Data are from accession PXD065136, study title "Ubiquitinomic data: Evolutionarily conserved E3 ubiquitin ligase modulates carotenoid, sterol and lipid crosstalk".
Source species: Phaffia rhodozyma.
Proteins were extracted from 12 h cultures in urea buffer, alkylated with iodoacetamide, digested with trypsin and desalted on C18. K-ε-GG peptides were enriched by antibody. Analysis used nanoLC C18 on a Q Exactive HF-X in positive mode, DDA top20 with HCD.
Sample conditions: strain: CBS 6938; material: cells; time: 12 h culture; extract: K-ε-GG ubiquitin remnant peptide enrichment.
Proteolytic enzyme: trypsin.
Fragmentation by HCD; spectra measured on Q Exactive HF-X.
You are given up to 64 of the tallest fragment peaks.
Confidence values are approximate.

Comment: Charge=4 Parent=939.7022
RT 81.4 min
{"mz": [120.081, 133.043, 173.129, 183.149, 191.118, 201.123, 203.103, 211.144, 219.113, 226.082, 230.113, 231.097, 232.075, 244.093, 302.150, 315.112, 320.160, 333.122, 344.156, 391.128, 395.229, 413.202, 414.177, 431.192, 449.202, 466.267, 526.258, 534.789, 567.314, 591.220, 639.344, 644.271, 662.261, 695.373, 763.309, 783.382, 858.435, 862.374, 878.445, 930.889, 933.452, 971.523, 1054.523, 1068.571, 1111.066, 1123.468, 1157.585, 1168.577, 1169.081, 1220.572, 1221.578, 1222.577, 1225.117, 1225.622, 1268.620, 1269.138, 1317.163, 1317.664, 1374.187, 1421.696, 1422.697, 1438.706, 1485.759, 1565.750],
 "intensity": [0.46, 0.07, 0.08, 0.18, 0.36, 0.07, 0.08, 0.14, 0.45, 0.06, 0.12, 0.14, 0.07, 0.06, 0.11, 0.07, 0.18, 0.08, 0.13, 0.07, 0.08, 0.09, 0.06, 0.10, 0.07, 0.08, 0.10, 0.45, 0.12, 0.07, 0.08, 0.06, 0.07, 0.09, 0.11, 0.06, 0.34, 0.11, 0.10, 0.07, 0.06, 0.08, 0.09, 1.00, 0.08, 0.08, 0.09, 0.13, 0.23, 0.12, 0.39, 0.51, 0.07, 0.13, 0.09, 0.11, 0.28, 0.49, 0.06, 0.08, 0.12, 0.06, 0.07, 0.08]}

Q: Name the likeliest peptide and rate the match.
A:
  FATEC(cam)ATVENPSLDLK(gg)DQHGSSSVPIYQTATFK | almost certain

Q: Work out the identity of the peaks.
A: [(395.229, "y3"), (466.267, "y4"), (567.314, "y5"), (695.373, "y6"), (858.435, "y7"), (971.523, "y8"), (1068.571, "y9"), (534.789, "y9 2+"), (1485.759, "y14"), (933.452, "y17 2+"), (1054.523, "y18 2+"), (1111.066, "y19 2+"), (1168.577, "y20 2+"), (1225.117, "y21 2+"), (1317.163, "y23 2+"), (878.445, "y23 3+"), (1374.187, "y24 2+"), (1438.706, "y25 2+"), (219.113, "b2"), (320.160, "b3"), (449.202, "b4"), (1123.468, "b10"), (302.150, "b3-H2O"), (431.192, "b4-H2O"), (591.220, "b5-H2O"), (662.261, "b6-H2O"), (763.309, "b7-H2O"), (862.374, "b8-H2O"), (191.118, "a2"), (173.129, "internal TV-CO"), (183.149, "internal PI-CO"), (201.123, "internal TV"), (203.103, "internal TE-CO"), (211.144, "internal PI"), (226.082, "internal EN-H2O"), (230.113, "internal QT"), (231.097, "internal TE"), (232.075, "internal C(cam)A"), (244.093, "internal EN"), (315.112, "internal C(cam)AT-H2O"), (333.122, "internal C(cam)AT"), (391.128, "internal TEC(cam)"), (413.202, "internal PSLD"), (120.081, "F immonium"), (133.043, "C(cam) immonium"), (1169.081, "y20 2+ isotope"), (1225.622, "y21 2+ isotope"), (1317.664, "y23 2+ isotope")]

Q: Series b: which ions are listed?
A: b2, b3, b4 and b10.